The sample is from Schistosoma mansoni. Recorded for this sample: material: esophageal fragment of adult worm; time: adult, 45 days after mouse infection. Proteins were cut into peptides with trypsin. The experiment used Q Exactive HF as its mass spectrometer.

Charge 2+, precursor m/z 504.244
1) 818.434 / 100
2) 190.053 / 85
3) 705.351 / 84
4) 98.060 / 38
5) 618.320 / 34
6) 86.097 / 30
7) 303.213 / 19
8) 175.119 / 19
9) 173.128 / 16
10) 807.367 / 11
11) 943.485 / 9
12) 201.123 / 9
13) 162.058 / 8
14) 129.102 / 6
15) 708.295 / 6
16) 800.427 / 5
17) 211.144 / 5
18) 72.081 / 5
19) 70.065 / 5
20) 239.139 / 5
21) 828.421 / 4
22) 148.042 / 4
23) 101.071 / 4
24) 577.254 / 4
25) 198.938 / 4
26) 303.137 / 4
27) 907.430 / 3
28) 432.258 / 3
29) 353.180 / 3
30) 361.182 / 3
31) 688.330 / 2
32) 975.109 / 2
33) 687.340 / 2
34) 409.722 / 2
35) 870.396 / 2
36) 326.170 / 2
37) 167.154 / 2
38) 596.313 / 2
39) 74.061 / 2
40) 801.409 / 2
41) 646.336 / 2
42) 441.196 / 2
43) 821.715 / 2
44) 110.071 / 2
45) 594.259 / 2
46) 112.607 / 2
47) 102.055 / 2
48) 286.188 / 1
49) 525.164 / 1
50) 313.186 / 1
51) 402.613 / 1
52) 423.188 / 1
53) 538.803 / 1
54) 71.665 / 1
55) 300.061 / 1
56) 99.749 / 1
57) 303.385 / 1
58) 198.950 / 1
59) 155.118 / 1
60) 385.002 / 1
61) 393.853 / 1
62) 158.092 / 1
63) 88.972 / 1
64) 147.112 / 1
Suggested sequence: [Acetyl]-M[Oxidation]LSDAEKR, probability 0.99
PTMs: acetylation on the N-terminus and oxidation on M1 | Molecular formula: C40H70N12O16S | Protein's organism: Schistosoma mansoni | Residues whose order the peaks leave open: D4-A5
Fragment assignments: 86.097 -> L/I immonium | 102.055 -> E immonium | 158.092 -> y1-NH3 | 162.058 -> a1 | 173.128 -> int LS-CO | 175.119 -> y1 | 190.053 -> b1 | 201.123 -> int LS | 239.139 -> b2-CH4SO | 286.188 -> y2-NH3 | 303.137 -> b2 | 303.213 -> y2 | 326.170 -> b3-CH4SO | 353.180 -> y6++ | 409.722 -> y7++ | 432.258 -> y3 | 441.196 -> b4-CH4SO | 618.320 -> y5 | 687.340 -> y6-H2O | 688.330 -> y6-NH3 | 705.351 -> y6 | 800.427 -> y7-H2O | 801.409 -> y7-NH3 | 818.434 -> y7